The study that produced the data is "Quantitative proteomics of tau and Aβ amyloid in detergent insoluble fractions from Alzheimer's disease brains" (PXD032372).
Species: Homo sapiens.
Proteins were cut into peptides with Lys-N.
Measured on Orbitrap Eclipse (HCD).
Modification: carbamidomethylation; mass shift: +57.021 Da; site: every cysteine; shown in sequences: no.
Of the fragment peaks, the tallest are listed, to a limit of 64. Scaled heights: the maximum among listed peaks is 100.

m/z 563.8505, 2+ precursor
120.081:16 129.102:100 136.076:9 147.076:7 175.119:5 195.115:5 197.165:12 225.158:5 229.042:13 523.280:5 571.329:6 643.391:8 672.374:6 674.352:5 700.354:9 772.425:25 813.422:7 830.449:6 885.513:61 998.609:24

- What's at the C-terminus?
  Q, glutamine.

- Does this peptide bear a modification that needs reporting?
  None.

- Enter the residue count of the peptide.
  Number of residues: 9.

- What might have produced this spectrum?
  KILENLRLQ
Probability: 99%

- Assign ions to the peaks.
  y1 147.076
b2-NH3 225.158
y5 643.391
y6 772.425
y7 885.513
y8 998.609